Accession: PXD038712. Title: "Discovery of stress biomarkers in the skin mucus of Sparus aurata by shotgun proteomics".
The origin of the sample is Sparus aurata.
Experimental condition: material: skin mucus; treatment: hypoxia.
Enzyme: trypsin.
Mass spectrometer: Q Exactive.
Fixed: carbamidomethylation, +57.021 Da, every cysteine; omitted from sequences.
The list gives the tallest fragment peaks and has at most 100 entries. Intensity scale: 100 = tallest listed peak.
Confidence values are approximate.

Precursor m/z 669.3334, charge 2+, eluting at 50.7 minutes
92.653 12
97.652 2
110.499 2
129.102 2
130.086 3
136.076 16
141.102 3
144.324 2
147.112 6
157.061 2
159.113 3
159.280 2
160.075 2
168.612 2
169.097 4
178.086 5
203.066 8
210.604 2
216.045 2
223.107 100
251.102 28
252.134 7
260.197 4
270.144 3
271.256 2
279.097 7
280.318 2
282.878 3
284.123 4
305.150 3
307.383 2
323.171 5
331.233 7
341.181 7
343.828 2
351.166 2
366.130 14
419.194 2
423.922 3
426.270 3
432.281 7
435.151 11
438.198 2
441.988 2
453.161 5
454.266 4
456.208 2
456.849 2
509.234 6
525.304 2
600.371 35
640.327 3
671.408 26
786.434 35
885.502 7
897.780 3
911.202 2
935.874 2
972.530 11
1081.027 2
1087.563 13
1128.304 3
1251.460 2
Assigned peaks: 223.107 is a2; 600.371 is y6; 786.434 is y8; 251.102 is b2; 671.408 is y7; 136.076 is imm Y; 366.130 is b3; 1087.563 is y11; 972.530 is y10; 435.151 is b4-H2O; 203.066 is internal DS; 279.097 is internal YD; 341.181 is internal APAT; 331.233 is y3; 885.502 is y9; 432.281 is y4; 252.134 is internal PAT-H2O; 147.112 is y1; 453.161 is b4; 284.123 is internal DAP; 454.266 is internal PATAL; 169.097 is internal AP; 260.197 is y2; 270.144 is internal PAT; 130.086 is y1-NH3; 141.102 is internal AP-CO; 129.102 is y1-H2O
Proposed sequence: SYDSVDAPATALK, probability 99%
Calculated monoisotopic mass: 1336.6511 Da
Precursor mass error: +0.9 ppm
Share of listed intensity explained: 79%
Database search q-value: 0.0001
Order taken from the database: S1-Y2, P8-A9